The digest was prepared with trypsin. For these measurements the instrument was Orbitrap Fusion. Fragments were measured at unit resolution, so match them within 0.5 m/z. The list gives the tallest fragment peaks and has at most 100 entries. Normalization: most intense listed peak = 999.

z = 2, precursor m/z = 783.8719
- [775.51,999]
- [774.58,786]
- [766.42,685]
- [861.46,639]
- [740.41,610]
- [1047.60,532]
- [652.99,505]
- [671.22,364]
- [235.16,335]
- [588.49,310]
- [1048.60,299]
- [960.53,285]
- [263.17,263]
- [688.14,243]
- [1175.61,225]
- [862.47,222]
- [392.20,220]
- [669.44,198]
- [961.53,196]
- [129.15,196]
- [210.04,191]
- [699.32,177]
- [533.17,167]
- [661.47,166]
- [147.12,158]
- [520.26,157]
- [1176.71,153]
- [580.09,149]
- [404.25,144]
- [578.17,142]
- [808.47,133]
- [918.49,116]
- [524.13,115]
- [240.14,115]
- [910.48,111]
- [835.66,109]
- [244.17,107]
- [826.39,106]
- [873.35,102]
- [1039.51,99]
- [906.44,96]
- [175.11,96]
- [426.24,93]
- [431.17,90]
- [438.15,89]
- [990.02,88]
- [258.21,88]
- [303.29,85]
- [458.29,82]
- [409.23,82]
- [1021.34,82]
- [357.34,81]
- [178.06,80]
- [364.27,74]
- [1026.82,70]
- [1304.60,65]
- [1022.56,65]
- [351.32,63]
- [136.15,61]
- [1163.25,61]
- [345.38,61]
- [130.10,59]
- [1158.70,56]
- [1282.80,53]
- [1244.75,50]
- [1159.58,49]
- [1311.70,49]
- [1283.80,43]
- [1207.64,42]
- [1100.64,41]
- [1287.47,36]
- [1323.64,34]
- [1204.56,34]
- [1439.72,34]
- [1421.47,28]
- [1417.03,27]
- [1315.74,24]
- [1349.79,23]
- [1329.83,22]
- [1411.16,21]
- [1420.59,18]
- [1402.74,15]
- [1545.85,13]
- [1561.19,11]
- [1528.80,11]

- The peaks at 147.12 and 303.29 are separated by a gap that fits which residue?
  They sit 156.17 apart, and that matches arginine (R) (residue mass 156.10).

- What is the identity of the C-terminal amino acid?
  K = lysine.

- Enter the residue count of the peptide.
  Length: 13 residues.

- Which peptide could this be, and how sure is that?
  DFEQSVEAQETRK
Confidence: 0.99

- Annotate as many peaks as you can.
  129.15 y1-H2O | 147.12 y1 | 235.16 a2 | 263.17 b2 | 303.29 y2 | 364.27 a3 | 392.20 b3 | 404.25 y3 | 431.17 y7++ | 520.26 b4 | 588.49 y10++ | 652.99 y11++ | 661.47 y5 | 774.58 prec-H2O++ | 861.46 y7 | 862.47 y7 isotope | 906.44 b8 | 960.53 y8 | 961.53 y8 isotope | 1047.60 y9 | 1048.60 y9 isotope | 1158.70 y10-NH3 | 1159.58 y10-NH3 isotope | 1175.61 y10 | 1176.71 y10 isotope | 1304.60 y11 | 1402.74 b12-H2O | 1420.59 b12

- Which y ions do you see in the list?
  y1, y2, y3, y5, y7, y8, y9, y10 and y11.

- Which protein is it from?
  V-type proton ATPase subunit C (VHA-C, Q9SDS7), residues 249 to 261 (other genes whose proteins hold it: 1).

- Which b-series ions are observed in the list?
  b2, b3, b4, b8 and b12.

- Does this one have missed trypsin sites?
  The enzyme failed to cut after R12, giving a count of 1.